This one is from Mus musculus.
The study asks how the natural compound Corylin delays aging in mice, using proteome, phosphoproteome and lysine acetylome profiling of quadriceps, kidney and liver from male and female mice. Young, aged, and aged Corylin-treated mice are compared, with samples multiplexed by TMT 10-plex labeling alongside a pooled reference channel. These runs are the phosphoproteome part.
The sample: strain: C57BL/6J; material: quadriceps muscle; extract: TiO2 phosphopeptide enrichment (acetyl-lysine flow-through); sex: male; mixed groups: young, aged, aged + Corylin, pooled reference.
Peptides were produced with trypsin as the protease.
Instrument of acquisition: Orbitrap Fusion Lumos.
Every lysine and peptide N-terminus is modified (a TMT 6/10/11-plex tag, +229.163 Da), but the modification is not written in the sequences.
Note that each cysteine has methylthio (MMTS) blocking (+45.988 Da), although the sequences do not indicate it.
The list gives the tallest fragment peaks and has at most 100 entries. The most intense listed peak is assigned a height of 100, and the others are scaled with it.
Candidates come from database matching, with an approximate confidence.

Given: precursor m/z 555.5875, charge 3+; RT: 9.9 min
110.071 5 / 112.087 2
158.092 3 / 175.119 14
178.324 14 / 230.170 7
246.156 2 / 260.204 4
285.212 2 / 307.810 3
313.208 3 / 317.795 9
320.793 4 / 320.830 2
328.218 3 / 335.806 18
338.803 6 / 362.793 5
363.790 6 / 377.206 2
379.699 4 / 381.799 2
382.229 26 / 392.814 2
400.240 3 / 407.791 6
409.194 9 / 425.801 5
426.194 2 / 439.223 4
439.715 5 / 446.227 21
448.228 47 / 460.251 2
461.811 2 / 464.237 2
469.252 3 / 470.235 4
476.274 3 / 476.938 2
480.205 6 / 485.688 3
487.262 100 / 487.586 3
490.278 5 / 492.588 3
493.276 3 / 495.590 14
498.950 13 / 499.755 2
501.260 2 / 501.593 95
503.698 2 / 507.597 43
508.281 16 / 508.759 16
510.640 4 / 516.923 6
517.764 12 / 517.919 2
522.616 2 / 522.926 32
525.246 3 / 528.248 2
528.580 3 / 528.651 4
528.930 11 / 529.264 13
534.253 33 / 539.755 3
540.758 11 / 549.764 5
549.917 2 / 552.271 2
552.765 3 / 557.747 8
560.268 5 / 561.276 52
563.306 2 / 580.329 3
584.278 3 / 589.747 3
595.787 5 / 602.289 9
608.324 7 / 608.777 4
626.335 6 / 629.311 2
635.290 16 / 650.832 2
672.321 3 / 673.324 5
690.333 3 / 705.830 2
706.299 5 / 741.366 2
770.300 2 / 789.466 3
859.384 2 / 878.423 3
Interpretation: M[+15.9949]S[+79.9663]PEHRDPGSAR
Confidence in the match: 99%
PTMs: oxidation on M1 and phosphorylation on S2
Chemical formula: C61[13C]4H107N21[15N]O25PS
Precursor error: +4.0 ppm
Backbone bonds with an ion: 8 of 11
Taxon: Mus musculus
Observed mass: 1663.741 Da
Peak assignments:
mz,ion
487.26,y5
561.28,y10++
448.23,y8++
534.25,p-CH4SO+++
522.93,p-H3PO4+++
446.23,b2-H3PO4
635.29,int. PEHRD
175.12,y1
540.76,b7-H3PO4++
409.19,int. HRD
602.29,y6
230.17,cleaved tag
480.21,b2-CH4SO
110.07,immonium H
595.79,y11-H3PO4++
439.72,y8-NH3++
706.30,b4-CH4SO
439.22,y8-H2O++
379.70,y7++
470.24,y5-NH3
469.25,y5-H2O
672.32,b4-H3PO4
584.28,y6-H2O
878.42,y8-NH3
552.77,y10-NH3++
589.75,b7++
158.09,y1-NH3
246.16,y2
552.27,y10-H2O++
770.30,b4
741.37,y7-NH3
112.09,immonium R-NH3
377.21,b1